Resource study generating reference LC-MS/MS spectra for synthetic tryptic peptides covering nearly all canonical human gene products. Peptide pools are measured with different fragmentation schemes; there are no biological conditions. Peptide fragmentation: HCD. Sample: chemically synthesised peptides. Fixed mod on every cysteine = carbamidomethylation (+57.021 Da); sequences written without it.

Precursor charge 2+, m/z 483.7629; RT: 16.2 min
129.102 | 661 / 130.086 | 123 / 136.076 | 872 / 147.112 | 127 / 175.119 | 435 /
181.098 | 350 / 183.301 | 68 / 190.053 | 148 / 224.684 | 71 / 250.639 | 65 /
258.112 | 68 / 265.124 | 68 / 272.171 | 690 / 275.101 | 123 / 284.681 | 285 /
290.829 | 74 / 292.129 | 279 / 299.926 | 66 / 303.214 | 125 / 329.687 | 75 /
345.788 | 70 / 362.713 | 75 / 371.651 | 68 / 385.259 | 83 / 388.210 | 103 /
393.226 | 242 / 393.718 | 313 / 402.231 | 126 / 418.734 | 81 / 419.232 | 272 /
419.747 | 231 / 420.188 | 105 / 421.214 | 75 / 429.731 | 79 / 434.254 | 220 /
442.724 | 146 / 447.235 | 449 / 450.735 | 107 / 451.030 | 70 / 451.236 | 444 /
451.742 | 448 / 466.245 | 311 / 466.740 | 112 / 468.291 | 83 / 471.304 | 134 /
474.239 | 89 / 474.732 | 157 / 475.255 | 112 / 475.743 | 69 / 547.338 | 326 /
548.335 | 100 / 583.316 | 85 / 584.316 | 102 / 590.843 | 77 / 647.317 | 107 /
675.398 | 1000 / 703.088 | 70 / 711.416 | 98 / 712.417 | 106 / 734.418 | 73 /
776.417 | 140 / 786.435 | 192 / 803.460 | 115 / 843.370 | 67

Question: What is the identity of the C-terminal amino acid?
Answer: Arginine [R].

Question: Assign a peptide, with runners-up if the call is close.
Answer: YQQIMKR [99%]

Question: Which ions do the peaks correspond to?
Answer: 136.076: immonium Y, 175.119: y1+, 275.101: b2-NH3+, 292.129: b2+, 303.214: y2+, 329.687: y5-NH3++, 393.718: y6-NH3++, 402.231: y6++, 420.188: b3+, 434.254: y3+, 475.255: precursor-NH3++, 547.338: y4+, 675.398: y5+, 786.435: y6-NH3+, 803.460: y6+

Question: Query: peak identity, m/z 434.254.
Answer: m/z 434.254 is labelled y3+, which refers to the last 3 residues (MKR), charge 1+.

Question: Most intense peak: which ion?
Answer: m/z: 675.398 | Ion: y5+ | Description: the last 5 residues (QIMKR), charge 1+

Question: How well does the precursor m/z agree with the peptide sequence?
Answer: The m/z calculates to 483.7631, so the error is -0.4 ppm.

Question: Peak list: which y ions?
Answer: y1, y2, y3, y4, y5 and y6.